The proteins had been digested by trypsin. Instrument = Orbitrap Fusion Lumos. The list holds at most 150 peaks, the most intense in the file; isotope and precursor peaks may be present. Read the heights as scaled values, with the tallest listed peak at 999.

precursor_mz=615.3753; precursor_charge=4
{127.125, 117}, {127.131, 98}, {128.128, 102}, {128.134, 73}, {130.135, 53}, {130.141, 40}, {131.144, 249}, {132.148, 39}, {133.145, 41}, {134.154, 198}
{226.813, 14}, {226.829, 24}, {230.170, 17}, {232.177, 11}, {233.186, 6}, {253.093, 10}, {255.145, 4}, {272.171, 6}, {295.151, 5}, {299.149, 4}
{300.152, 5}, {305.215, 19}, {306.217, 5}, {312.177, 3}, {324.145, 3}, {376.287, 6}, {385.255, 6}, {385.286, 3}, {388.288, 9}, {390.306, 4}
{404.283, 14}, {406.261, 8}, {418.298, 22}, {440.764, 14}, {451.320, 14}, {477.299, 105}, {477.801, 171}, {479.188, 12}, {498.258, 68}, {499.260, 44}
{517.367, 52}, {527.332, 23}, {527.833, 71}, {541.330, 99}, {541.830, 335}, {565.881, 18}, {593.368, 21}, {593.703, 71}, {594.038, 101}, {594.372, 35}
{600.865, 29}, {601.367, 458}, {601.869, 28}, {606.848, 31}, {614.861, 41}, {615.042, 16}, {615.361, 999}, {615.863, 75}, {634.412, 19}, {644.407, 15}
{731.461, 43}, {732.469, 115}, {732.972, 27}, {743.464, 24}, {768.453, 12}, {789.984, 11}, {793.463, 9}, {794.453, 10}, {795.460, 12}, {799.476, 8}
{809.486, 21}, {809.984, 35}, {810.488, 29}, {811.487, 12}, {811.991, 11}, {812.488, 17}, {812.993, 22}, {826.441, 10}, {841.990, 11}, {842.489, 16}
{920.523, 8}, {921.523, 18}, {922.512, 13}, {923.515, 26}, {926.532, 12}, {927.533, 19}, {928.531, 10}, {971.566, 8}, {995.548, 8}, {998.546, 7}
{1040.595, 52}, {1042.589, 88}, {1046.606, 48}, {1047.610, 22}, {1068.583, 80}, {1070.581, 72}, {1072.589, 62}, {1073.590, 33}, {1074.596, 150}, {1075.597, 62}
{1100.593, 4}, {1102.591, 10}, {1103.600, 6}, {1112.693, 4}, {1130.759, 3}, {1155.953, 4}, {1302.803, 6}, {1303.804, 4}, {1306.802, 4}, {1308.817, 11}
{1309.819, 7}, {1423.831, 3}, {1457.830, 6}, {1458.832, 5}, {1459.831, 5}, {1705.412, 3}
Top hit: (tmtpro)-LVPEHDPVHK(tmtpro)VTIIPR
P(correct): 99%
Calculated mass: 2457.4717 Da
Share of listed intensity explained: 29%
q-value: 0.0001
Precursor neutral mass: 2457.472 Da
Residues whose order the peaks leave open: P3-E4, P7-V8, K10-I13, P15-R16
Interpreted peaks:
127.125  reporter
127.131  reporter
128.128  reporter
128.134  reporter
130.135  reporter
130.141  reporter
131.144  reporter
132.148  reporter
133.145  reporter
134.154  reporter
255.145  y2-NH3
272.171  y2
305.215  whole tag
306.217  whole tag iso1
385.255  y3
390.306  a1
418.298  b1
440.764  b5²⁺
517.367  b2
565.881  y7²⁺
634.412  y8²⁺
732.469  y10²⁺
732.972  y10²⁺ iso1
743.464  b4
789.984  y11²⁺
971.566  y14²⁺
995.548  b6
1074.596  b7-H2O
1075.597  b7-H2O iso1
1130.759  y7